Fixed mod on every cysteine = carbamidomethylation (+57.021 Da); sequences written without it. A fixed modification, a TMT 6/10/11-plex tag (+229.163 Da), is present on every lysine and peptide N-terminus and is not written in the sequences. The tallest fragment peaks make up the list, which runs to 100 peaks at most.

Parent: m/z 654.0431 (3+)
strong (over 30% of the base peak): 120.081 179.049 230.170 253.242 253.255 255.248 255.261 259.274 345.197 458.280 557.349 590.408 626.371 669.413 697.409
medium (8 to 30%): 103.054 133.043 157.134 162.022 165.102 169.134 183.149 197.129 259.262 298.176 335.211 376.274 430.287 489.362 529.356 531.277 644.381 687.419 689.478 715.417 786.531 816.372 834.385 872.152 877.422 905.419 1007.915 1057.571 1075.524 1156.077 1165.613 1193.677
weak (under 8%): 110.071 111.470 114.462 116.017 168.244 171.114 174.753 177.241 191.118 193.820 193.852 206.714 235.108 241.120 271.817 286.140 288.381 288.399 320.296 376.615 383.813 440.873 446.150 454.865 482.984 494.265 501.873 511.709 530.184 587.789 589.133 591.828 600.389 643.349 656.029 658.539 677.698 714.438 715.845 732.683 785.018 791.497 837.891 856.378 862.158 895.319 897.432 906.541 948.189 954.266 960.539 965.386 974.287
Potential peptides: {"WDESSAIGVPVTLK": 0.90}
PTMs: only the fixed ones
Elemental formula: C84[13C]8H148N18[15N]2O26
Precursor mass error: -0.4 ppm
Intensity explained: 18%
Bonds covered: 9 of 13
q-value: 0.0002
Source protein: PLC-beta PH domain-containing protein (MGAL_10B077526, A0A8B6DU27)
Residues: 31-44
Residues the ladder does not order: W1-D2, E3-S5, I7-G8
Assignments: whole tag (230.170), y1+ (376.274), y2+ (489.362), b2+ (531.277), y3+ (590.408), y4+ (689.478), y12++ (715.417), y5+ (786.531), b5-H2O+ (816.372), b5+ (834.385), a6+ (877.422), b6+ (905.419), b8+ (1075.524)

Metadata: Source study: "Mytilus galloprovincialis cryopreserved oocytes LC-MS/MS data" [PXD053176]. The sample derives from Mytilus galloprovincialis. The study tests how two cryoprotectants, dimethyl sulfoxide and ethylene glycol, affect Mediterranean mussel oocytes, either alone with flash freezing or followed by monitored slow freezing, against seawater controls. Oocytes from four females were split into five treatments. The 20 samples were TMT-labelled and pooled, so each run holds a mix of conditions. Recorded for this sample: material: oocytes; multiplexed conditions: seawater control, DMSO 1.5 M, ethylene glycol 1.5 M, each cryoprotectant with flash freezing or monitored slow freezing; fraction: 6. The protein sample was treated with trypsin for digestion. What were the spectra measured on? LTQ Orbitrap Elite.